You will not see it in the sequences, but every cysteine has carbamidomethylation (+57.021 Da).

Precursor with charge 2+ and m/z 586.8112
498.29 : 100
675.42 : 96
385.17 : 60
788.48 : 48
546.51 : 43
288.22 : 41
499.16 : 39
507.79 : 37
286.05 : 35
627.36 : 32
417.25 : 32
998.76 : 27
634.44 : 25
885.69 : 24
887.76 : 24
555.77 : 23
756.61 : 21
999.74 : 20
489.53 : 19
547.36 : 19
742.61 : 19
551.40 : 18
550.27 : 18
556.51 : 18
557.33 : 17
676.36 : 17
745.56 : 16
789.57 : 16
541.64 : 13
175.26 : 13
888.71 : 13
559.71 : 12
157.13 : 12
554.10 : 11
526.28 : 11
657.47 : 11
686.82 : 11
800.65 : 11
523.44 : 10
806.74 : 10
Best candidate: [Carbamyl]-IEVLEEELR
Reliability: good
Modified residues: carbamylation on the N-terminus | Elemental formula: C50H85N13O19 | Cleavages seen: 8 of 8 | Residues the ladder does not order: none
Ions assigned:
175.26 → y1
288.22 → y2
417.25 → y3
546.51 → y4
675.42 → y5
788.48 → y6
887.76 → y7
157.13 → b1
286.05 → b2
385.17 → b3
498.29 → b4
627.36 → b5
756.61 → b6
885.69 → b7
657.47 → y5-H2O
499.16 → b4 isotope
547.36 → y4 isotope
676.36 → y5 isotope
789.57 → y6 isotope
888.71 → y7 isotope

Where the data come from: organism=Homo sapiens. Sample conditions: strain: 38HK (HPV38 E6/E7-transformed keratinocytes); material: nuclear protein extract; extract: tandem affinity purification (IgG then calmodulin). Enzyme used for proteolysis: trypsin. Precursors were fragmented using CID; instrument: LTQ Orbitrap Elite. MS2 resolution: low (0.5 m/z tolerance).